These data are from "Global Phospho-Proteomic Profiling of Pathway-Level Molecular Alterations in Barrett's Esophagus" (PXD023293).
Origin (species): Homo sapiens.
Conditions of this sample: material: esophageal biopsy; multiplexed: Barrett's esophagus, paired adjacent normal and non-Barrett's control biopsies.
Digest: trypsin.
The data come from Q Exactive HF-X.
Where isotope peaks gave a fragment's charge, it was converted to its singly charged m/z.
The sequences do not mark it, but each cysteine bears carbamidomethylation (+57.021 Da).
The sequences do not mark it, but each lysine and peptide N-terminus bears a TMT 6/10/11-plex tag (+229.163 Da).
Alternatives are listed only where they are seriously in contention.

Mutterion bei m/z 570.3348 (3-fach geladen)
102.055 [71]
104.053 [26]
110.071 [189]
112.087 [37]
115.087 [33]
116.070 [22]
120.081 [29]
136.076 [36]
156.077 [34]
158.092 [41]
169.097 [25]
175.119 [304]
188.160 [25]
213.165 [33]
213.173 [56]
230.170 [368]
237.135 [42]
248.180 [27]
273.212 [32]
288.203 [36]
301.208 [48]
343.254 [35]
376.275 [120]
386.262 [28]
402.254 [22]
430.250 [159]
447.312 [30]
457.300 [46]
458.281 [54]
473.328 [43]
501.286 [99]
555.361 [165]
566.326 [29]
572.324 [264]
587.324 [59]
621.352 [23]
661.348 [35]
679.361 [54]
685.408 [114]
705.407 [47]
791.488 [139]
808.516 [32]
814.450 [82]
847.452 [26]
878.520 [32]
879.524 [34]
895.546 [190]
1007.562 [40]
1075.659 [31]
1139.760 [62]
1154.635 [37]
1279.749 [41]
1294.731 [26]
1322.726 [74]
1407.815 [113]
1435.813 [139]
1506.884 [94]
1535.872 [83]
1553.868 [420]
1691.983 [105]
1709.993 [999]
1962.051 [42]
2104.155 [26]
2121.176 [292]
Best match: AEAALESPRPALVR [confident]
Precursor mass error: -0.5 ppm; Backbone bonds with an ion: 11 of 13; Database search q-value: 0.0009; Source protein: Na(+)/H(+) exchange regulatory cofactor NHE-RF1 (NHERF1, O14745); Protein positions: 274-287
Interpreted peaks: imm E at 102.055, imm R-NH3 at 112.087, y1-NH3 at 158.092, y1 at 175.119, cleaved tag at 230.170, a1 at 273.212, b1 at 301.208, a2 at 402.254, b2 at 430.250, b3 at 501.286, y5 at 555.361, b4 at 572.324, b5 at 685.408, y7-NH3 at 791.488, y7 at 808.516, b6 at 814.450, y8-NH3 at 878.520, y8-NH3 13C at 879.524, y8 at 895.546, y9-NH3 at 1007.562, b9 at 1154.635, y12 at 1279.749, a11 at 1294.731, b11 at 1322.726, a12 at 1407.815, b12 at 1435.813